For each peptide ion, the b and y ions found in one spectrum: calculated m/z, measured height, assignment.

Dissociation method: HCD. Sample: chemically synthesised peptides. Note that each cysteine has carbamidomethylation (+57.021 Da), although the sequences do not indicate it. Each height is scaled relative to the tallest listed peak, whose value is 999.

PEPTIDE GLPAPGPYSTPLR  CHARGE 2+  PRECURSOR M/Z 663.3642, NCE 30
m/z: 171.113 ab: 20 annotation: b2
m/z: 175.119 ab: 18 annotation: y1
m/z: 268.166 ab: 125 annotation: b3
m/z: 339.203 ab: 47 annotation: b4
m/z: 385.256 ab: 24 annotation: y3
m/z: 417.229 ab: 157 annotation: y7^2
m/z: 436.255 ab: 3 annotation: b5
m/z: 445.740 ab: 37 annotation: y8^2
m/z: 486.303 ab: 20 annotation: y4
m/z: 493.277 ab: 8 annotation: b6
m/z: 494.267 ab: 999 annotation: y9^2
m/z: 529.785 ab: 56 annotation: y10^2
m/z: 573.336 ab: 51 annotation: y5
m/z: 578.311 ab: 190 annotation: y11^2
m/z: 736.399 ab: 19 annotation: y6
m/z: 833.452 ab: 89 annotation: y7
m/z: 890.473 ab: 90 annotation: y8
m/z: 987.526 ab: 475 annotation: y9
m/z: 1058.563 ab: 48 annotation: y10
m/z: 1155.616 ab: 44 annotation: y11

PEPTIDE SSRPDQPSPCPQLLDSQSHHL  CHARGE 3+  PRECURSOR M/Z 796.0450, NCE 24
m/z: 269.161 ab: 68 annotation: y2
m/z: 331.172 ab: 108 annotation: b3
m/z: 336.159 ab: 69 annotation: b6^2
m/z: 354.675 ab: 31 annotation: y6^2
m/z: 384.685 ab: 44 annotation: b7^2
m/z: 428.201 ab: 130 annotation: b8^2
m/z: 468.730 ab: 82 annotation: y8^2
m/z: 476.728 ab: 47 annotation: b9^2
m/z: 493.252 ab: 110 annotation: y4
m/z: 525.272 ab: 69 annotation: y9^2
m/z: 543.252 ab: 183 annotation: b5
m/z: 556.743 ab: 379 annotation: b10^2
m/z: 621.310 ab: 72 annotation: y5
m/z: 637.828 ab: 999 annotation: y11^2
m/z: 669.299 ab: 347 annotation: b12^2
m/z: 671.311 ab: 362 annotation: b6
m/z: 708.342 ab: 251 annotation: y6
m/z: 717.843 ab: 60 annotation: y12^2
m/z: 725.841 ab: 456 annotation: b13^2
m/z: 766.370 ab: 629 annotation: y13^2
m/z: 782.383 ab: 275 annotation: b14^2
m/z: 823.369 ab: 443 annotation: y7
m/z: 839.896 ab: 59 annotation: b15^2
m/z: 855.396 ab: 708 annotation: b8
m/z: 858.412 ab: 180 annotation: y15^2
m/z: 883.412 ab: 52 annotation: b16^2
m/z: 922.441 ab: 49 annotation: y16^2
m/z: 936.453 ab: 630 annotation: y8
m/z: 1049.537 ab: 210 annotation: y9
m/z: 1112.479 ab: 565 annotation: b10
m/z: 1274.649 ab: 456 annotation: y11
m/z: 1337.590 ab: 47 annotation: b12
m/z: 1531.732 ab: 105 annotation: y13

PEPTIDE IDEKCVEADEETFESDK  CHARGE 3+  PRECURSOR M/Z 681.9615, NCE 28
m/z: 147.113 ab: 133 annotation: y1
m/z: 229.118 ab: 361 annotation: b2
m/z: 262.140 ab: 115 annotation: y2
m/z: 313.145 ab: 48 annotation: y5^2
m/z: 349.172 ab: 415 annotation: y3
m/z: 358.161 ab: 67 annotation: b3
m/z: 363.669 ab: 64 annotation: y6^2
m/z: 373.181 ab: 45 annotation: b6^2
m/z: 437.702 ab: 210 annotation: b7^2
m/z: 473.221 ab: 63 annotation: b8^2
m/z: 478.214 ab: 369 annotation: y4
m/z: 486.256 ab: 59 annotation: b4
m/z: 530.734 ab: 254 annotation: b9^2
m/z: 595.256 ab: 87 annotation: b10^2
m/z: 625.283 ab: 533 annotation: y5
m/z: 646.286 ab: 230 annotation: b5
m/z: 659.777 ab: 57 annotation: b11^2
m/z: 710.301 ab: 15 annotation: b12^2
m/z: 726.330 ab: 999 annotation: y6
m/z: 745.355 ab: 264 annotation: b6
m/z: 843.862 ab: 70 annotation: y14^2
m/z: 855.373 ab: 624 annotation: y7
m/z: 874.398 ab: 280 annotation: b7
m/z: 891.872 ab: 18 annotation: b15^2
m/z: 908.383 ab: 164 annotation: y15^2
m/z: 945.435 ab: 134 annotation: b8
m/z: 965.897 ab: 443 annotation: y16^2
m/z: 984.416 ab: 426 annotation: y8
m/z: 1060.462 ab: 213 annotation: b9
m/z: 1099.443 ab: 413 annotation: y9
m/z: 1170.480 ab: 333 annotation: y10
m/z: 1189.504 ab: 75 annotation: b10
m/z: 1299.522 ab: 126 annotation: y11
m/z: 1318.547 ab: 21 annotation: b11
m/z: 1398.591 ab: 16 annotation: y12
m/z: 1558.621 ab: 19 annotation: y13

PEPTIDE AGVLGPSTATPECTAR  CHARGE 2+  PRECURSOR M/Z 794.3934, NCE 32
m/z: 129.066 ab: 6 annotation: b2
m/z: 175.119 ab: 48 annotation: y1
m/z: 228.134 ab: 515 annotation: b3
m/z: 246.156 ab: 34 annotation: y2
m/z: 341.218 ab: 41 annotation: b4
m/z: 347.204 ab: 37 annotation: y3
m/z: 398.240 ab: 64 annotation: b5
m/z: 495.293 ab: 12 annotation: b6
m/z: 507.234 ab: 105 annotation: y4
m/z: 582.325 ab: 16 annotation: b7
m/z: 595.777 ab: 184 annotation: y11^2
m/z: 624.288 ab: 79 annotation: y12^2
m/z: 636.277 ab: 22 annotation: y5
m/z: 680.830 ab: 25 annotation: y13^2
m/z: 683.372 ab: 5 annotation: b8
m/z: 733.330 ab: 816 annotation: y6
m/z: 834.377 ab: 448 annotation: y7
m/z: 855.457 ab: 8 annotation: b10
m/z: 905.415 ab: 442 annotation: y8
m/z: 1006.462 ab: 301 annotation: y9
m/z: 1093.494 ab: 227 annotation: y10
m/z: 1190.547 ab: 908 annotation: y11
m/z: 1241.583 ab: 6 annotation: b13
m/z: 1247.568 ab: 999 annotation: y12
m/z: 1360.653 ab: 98 annotation: y13

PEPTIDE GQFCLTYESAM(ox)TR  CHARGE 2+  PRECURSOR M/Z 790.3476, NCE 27
m/z: 175.119 ab: 118 annotation: y1
m/z: 186.087 ab: 537 annotation: b2
m/z: 276.167 ab: 88 annotation: y2
m/z: 333.156 ab: 200 annotation: b3
m/z: 423.202 ab: 92 annotation: y3
m/z: 493.186 ab: 66 annotation: b4
m/z: 494.239 ab: 125 annotation: y4
m/z: 581.271 ab: 261 annotation: y5
m/z: 606.270 ab: 102 annotation: b5
m/z: 697.808 ab: 97 annotation: y11^2
m/z: 710.314 ab: 415 annotation: y6
m/z: 873.377 ab: 605 annotation: y7
m/z: 974.425 ab: 999 annotation: y8
m/z: 1087.509 ab: 651 annotation: y9
m/z: 1247.539 ab: 464 annotation: y10
m/z: 1394.608 ab: 230 annotation: y11

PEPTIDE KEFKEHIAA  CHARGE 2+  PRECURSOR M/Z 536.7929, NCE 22
m/z: 161.092 ab: 100 annotation: y2
m/z: 258.145 ab: 40 annotation: b2
m/z: 274.176 ab: 52 annotation: y3
m/z: 411.235 ab: 33 annotation: y4
m/z: 456.751 ab: 899 annotation: b7^2
m/z: 472.745 ab: 47 annotation: y8^2
m/z: 492.269 ab: 999 annotation: b8^2
m/z: 533.308 ab: 40 annotation: b4
m/z: 540.278 ab: 54 annotation: y5
m/z: 662.351 ab: 35 annotation: b5
m/z: 799.410 ab: 122 annotation: b6
m/z: 815.441 ab: 181 annotation: y7
m/z: 912.494 ab: 68 annotation: b7
m/z: 944.484 ab: 321 annotation: y8

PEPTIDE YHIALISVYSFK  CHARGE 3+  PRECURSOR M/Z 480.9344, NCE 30
m/z: 147.113 ab: 401 annotation: y1
m/z: 294.181 ab: 267 annotation: y2
m/z: 301.130 ab: 340 annotation: b2
m/z: 381.213 ab: 318 annotation: y3
m/z: 414.214 ab: 277 annotation: b3
m/z: 485.251 ab: 514 annotation: b4
m/z: 544.277 ab: 932 annotation: y4
m/z: 598.335 ab: 999 annotation: b5
m/z: 643.345 ab: 273 annotation: y5
m/z: 711.419 ab: 198 annotation: b6
m/z: 730.377 ab: 928 annotation: y6
m/z: 798.451 ab: 77 annotation: b7

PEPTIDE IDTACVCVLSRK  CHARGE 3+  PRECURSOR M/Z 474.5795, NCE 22
m/z: 229.118 ab: 137 annotation: b2
m/z: 330.166 ab: 15 annotation: b3
m/z: 390.246 ab: 16 annotation: y3
m/z: 503.330 ab: 23 annotation: y4
m/z: 511.268 ab: 66 annotation: y8^2
m/z: 546.786 ab: 107 annotation: y9^2
m/z: 597.310 ab: 677 annotation: y10^2
m/z: 602.398 ab: 18 annotation: y5
m/z: 654.824 ab: 999 annotation: y11^2
m/z: 762.429 ab: 25 annotation: y6
m/z: 861.497 ab: 13 annotation: y7

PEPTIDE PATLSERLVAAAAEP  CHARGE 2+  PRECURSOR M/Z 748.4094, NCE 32
m/z: 116.071 ab: 856 annotation: y1
m/z: 169.097 ab: 225 annotation: b2
m/z: 245.113 ab: 39 annotation: y2
m/z: 270.145 ab: 174 annotation: b3
m/z: 378.206 ab: 40 annotation: b7^2
m/z: 383.229 ab: 48 annotation: b4
m/z: 434.748 ab: 160 annotation: b8^2
m/z: 484.282 ab: 285 annotation: b9^2
m/z: 519.801 ab: 739 annotation: b10^2
m/z: 555.319 ab: 999 annotation: b11^2
m/z: 590.838 ab: 548 annotation: b12^2
m/z: 626.356 ab: 87 annotation: b13^2
m/z: 690.878 ab: 18 annotation: b14^2
m/z: 755.405 ab: 62 annotation: b7
m/z: 868.489 ab: 103 annotation: b8
m/z: 897.515 ab: 18 annotation: y9
m/z: 967.557 ab: 230 annotation: b9
m/z: 1026.558 ab: 14 annotation: y10
m/z: 1038.594 ab: 212 annotation: b10
m/z: 1109.631 ab: 261 annotation: b11
m/z: 1113.590 ab: 42 annotation: y11
m/z: 1180.668 ab: 271 annotation: b12
m/z: 1226.674 ab: 18 annotation: y12
m/z: 1251.706 ab: 392 annotation: b13
m/z: 1327.722 ab: 33 annotation: y13
m/z: 1380.748 ab: 426 annotation: b14
m/z: 1398.759 ab: 18 annotation: y14

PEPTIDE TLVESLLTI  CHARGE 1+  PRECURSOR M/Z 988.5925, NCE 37
m/z: 132.102 ab: 12 annotation: y1
m/z: 215.139 ab: 999 annotation: b2
m/z: 233.150 ab: 86 annotation: y2
m/z: 314.207 ab: 293 annotation: b3
m/z: 443.250 ab: 111 annotation: b4
m/z: 530.282 ab: 69 annotation: b5
m/z: 643.366 ab: 23 annotation: b6

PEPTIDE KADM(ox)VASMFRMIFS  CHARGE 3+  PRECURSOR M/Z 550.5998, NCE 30
m/z: 106.050 ab: 502 annotation: y1
m/z: 253.118 ab: 438 annotation: y2
m/z: 315.166 ab: 89 annotation: b3
m/z: 316.657 ab: 54 annotation: b6^2
m/z: 360.173 ab: 44 annotation: b7^2
m/z: 462.202 ab: 278 annotation: b4
m/z: 561.270 ab: 244 annotation: b5
m/z: 577.278 ab: 310 annotation: b10^2
m/z: 632.307 ab: 111 annotation: b6
m/z: 642.799 ab: 725 annotation: b11^2
m/z: 653.344 ab: 150 annotation: y5
m/z: 699.341 ab: 999 annotation: b12^2
m/z: 719.339 ab: 82 annotation: b7
m/z: 772.875 ab: 344 annotation: b13^2
m/z: 800.412 ab: 200 annotation: y6
m/z: 1018.485 ab: 219 annotation: y8

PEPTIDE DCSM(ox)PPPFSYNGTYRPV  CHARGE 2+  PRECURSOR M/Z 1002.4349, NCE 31
m/z: 215.139 ab: 68 annotation: y2
m/z: 276.065 ab: 185 annotation: b2
m/z: 363.097 ab: 213 annotation: b3
m/z: 371.240 ab: 55 annotation: y3
m/z: 510.132 ab: 77 annotation: b4
m/z: 534.303 ab: 36 annotation: y4
m/z: 607.185 ab: 18 annotation: b5
m/z: 635.351 ab: 29 annotation: y5
m/z: 650.820 ab: 195 annotation: y11^2
m/z: 692.373 ab: 100 annotation: y6
m/z: 699.346 ab: 969 annotation: y12^2
m/z: 747.872 ab: 999 annotation: y13^2
m/z: 806.416 ab: 108 annotation: y7
m/z: 821.390 ab: 12 annotation: y14^2
m/z: 969.479 ab: 113 annotation: y8
m/z: 1056.511 ab: 212 annotation: y9
m/z: 1203.579 ab: 67 annotation: y10
m/z: 1300.632 ab: 368 annotation: y11
m/z: 1397.685 ab: 421 annotation: y12
m/z: 1494.738 ab: 866 annotation: y13

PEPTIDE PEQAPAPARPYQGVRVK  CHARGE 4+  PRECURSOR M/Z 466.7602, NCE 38
m/z: 147.113 ab: 27 annotation: y1
m/z: 227.103 ab: 141 annotation: b2
m/z: 246.181 ab: 16 annotation: y2
m/z: 279.690 ab: 5 annotation: y5^2
m/z: 355.161 ab: 357 annotation: b3
m/z: 402.282 ab: 21 annotation: y3
m/z: 424.251 ab: 93 annotation: y11^3
m/z: 425.251 ab: 6 annotation: y7^2
m/z: 426.198 ab: 739 annotation: b4
m/z: 459.743 ab: 3 annotation: b9^2
m/z: 473.777 ab: 19 annotation: y8^2
m/z: 480.281 ab: 9 annotation: y13^3
m/z: 501.351 ab: 18 annotation: y4
m/z: 523.251 ab: 9 annotation: b5
m/z: 551.828 ab: 26 annotation: y9^2
m/z: 558.372 ab: 125 annotation: y5
m/z: 587.346 ab: 154 annotation: y10^2
m/z: 594.288 ab: 21 annotation: b6
m/z: 635.873 ab: 999 annotation: y11^2
m/z: 671.391 ab: 152 annotation: y12^2
m/z: 686.431 ab: 21 annotation: y6
m/z: 719.917 ab: 177 annotation: y13^2
m/z: 755.436 ab: 40 annotation: y14^2
m/z: 819.465 ab: 8 annotation: y15^2
m/z: 849.494 ab: 8 annotation: y7
m/z: 946.547 ab: 93 annotation: y8